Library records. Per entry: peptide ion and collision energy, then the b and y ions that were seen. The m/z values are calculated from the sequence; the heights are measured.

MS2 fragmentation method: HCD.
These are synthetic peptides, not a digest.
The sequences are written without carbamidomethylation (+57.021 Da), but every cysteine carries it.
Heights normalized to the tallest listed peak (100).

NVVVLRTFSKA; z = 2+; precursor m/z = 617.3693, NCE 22
    214.119   100 "b2"
    218.150   20 "y2"
    305.182   20 "y3"
    313.187   58 "b3"
    412.255   22 "b4"
    452.250   7 "y4"
    461.279   7 "y8 2+"
    510.814   75 "y9 2+"
    525.340   3 "b5"
    553.298   7 "y5"
    560.348   13 "y10 2+"
    572.846   27 "b10 2+"
    681.441   8 "b6"
    709.399   12 "y6"
    782.488   8 "b7"
    822.483   30 "y7"
    921.552   60 "y8"
    929.557   22 "b8"
    1016.589   29 "b9"
    1020.620   74 "y9"

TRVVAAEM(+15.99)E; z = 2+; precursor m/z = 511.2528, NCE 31
    148.060   18 "y1"
    258.156   5 "b2"
    295.096   34 "y2"
    299.687   4 "b6 2+"
    357.224   5 "b3"
    424.138   3 "y3"
    456.293   19 "b4"
    527.330   30 "b5"
    598.367   54 "b6"
    727.410   100 "b7"
    874.445   11 "b8"

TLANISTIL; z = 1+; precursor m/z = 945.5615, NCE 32
    215.139   50 "b2"
    245.186   7 "y2"
    286.176   26 "b3"
    400.219   100 "b4"
    513.303   80 "b5"
    701.383   13 "b7"

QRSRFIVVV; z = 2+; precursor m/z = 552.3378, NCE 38
    118.086   38 "y1"
    217.155   82 "y2"
    264.654   67 "b4 2+"
    285.167   13 "b2"
    338.188   38 "b5 2+"
    394.730   49 "b6 2+"
    444.264   89 "b7 2+"
    488.309   13 "y8 2+"
    493.798   100 "b8 2+"
    528.300   7 "b4"
    732.477   7 "y6"
    788.453   13 "b6"
    819.509   53 "y7"
    887.521   16 "b7"

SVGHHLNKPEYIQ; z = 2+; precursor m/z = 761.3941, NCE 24
    147.076   13 "y1"
    260.160   13 "y2"
    381.188   13 "b4"
    518.247   7 "b5"
    631.331   13 "b6"
    631.817   27 "b11 2+"
    649.319   13 "y5"
    668.344   13 "y11 2+"
    688.359   100 "b12 2+"
    745.374   13 "b7"
    873.469   13 "b8"
    891.457   7 "y7"
    1141.600   13 "y9"

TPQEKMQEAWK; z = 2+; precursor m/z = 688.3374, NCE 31
    147.113   29 "y1"
    199.108   12 "b2"
    327.166   5 "b3"
    333.192   31 "y2"
    404.229   15 "y3"
    456.209   17 "b4"
    460.737   2 "y7 2+"
    522.245   6 "b9 2+"
    525.258   1 "y8 2+"
    533.272   7 "y4"
    584.304   6 "b5"
    589.287   19 "y9 2+"
    615.285   6 "b10 2+"
    637.814   100 "y10 2+"
    661.330   11 "y5"
    715.344   5 "b6"
    792.371   28 "y6"
    843.403   5 "b7"
    920.466   30 "y7"
    972.445   9 "b8"
    1043.483   25 "b9"
    1049.508   34 "y8"
    1177.567   18 "y9"
    1229.562   9 "b10"

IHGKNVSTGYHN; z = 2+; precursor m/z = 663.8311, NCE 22
    133.061   8 "y1"
    251.150   78 "b2"
    270.120   22 "y2"
    308.172   5 "b3"
    436.267   14 "b4"
    490.204   8 "y4"
    538.760   11 "y10 2+"
    591.252   5 "y5"
    597.804   100 "b11 2+"
    607.289   73 "y11 2+"
    649.378   19 "b6"
    678.284   16 "y6"
    736.410   5 "b7"
    777.353   5 "y7"
    891.396   19 "y8"
    1057.542   22 "b10"
    1076.512   86 "y10"

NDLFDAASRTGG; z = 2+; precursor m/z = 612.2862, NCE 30
    230.077   82 "b2"
    234.108   3 "y3"
    343.161   87 "b3"
    390.210   7 "y4"
    477.242   25 "y5"
    490.230   3 "b4"
    548.279   36 "y6"
    605.257   3 "b5"
    619.316   51 "y7"
    676.294   1 "b6"
    734.343   94 "y8"
    881.411   100 "y9"
    990.464   4 "b9"
    994.495   20 "y10"
    1109.522   2 "y11"

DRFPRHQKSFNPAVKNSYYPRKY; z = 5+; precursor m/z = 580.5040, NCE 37
    182.081   26 "y1"
    272.135   7 "b2"
    282.169   7 "y4 2+"
    310.176   7 "y2"
    336.682   6 "b5 2+"
    363.700   2 "y5 2+"
    384.872   4 "b9 3+"
    405.212   9 "b6 2+"
    419.204   4 "b3"
    445.232   6 "y6 2+"
    469.241   22 "b7 2+"
    471.909   6 "b11 3+"
    495.933   6 "y12 3+"
    504.260   19 "b12 3+"
    527.939   13 "b13 3+"
    533.289   9 "b8 2+"
    560.962   4 "b14 3+"
    563.330   100 "y4"
    576.805   6 "b9 2+"
    603.660   9 "b15 3+"
    609.817   15 "y9 2+"
    650.339   41 "b10 2+"
    659.351   17 "y10 2+"
    672.358   6 "b5"
    694.870   6 "y11 2+"
    707.360   48 "b11 2+"
    726.393   43 "y5"
    743.396   20 "y12 2+"
    791.405   13 "b13 2+"
    827.436   11 "y20 3+"
    840.940   15 "b14 2+"
    889.457   13 "y6"
    904.987   4 "b15 2+"
    976.489   19 "y7"
    1090.532   22 "y8"
    1218.627   6 "y9"

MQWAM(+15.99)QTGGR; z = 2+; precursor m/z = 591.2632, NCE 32
    175.119   11 "y1"
    232.140   3 "y2"
    260.106   96 "b2"
    289.162   17 "y3"
    333.155   4 "y6 2+"
    368.674   4 "y7 2+"
    390.210   17 "y4"
    446.186   14 "b3"
    461.714   12 "y8 2+"
    518.268   23 "y5"
    525.743   2 "y9 2+"
    664.258   1 "b5"
    665.304   34 "y6"
    736.341   63 "y7"
    922.420   100 "y8"
    1050.479   6 "y9"

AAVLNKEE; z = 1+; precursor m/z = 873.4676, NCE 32
    143.081   11 "b2"
    242.150   100 "b3"
    355.234   20 "b4"
    405.198   56 "y3"
    469.277   15 "b5"
    519.241   44 "y4"
    597.372   9 "b6"
    632.325   24 "y5"
    726.414   51 "b7"
    731.393   12 "y6"

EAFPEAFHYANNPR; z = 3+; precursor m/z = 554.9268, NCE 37
    175.119   8 "y1"
    201.087   38 "b2"
    272.172   19 "y2"
    348.155   2 "b3"
    367.683   1 "y6 2+"
    386.215   7 "y3"
    436.212   58 "y7 2+"
    445.208   14 "b4"
    500.258   24 "y4"
    509.746   12 "y8 2+"
    545.265   21 "y9 2+"
    571.295   73 "y5"
    582.261   21 "b10 2+"
    609.786   23 "y10 2+"
    658.313   40 "y11 2+"
    731.847   3 "y12 2+"
    734.358   100 "y6"
    871.417   51 "y7"
    1018.485   17 "y8"
    1089.522   13 "y9"
    1218.565   6 "y10"
    1315.618   1 "y11"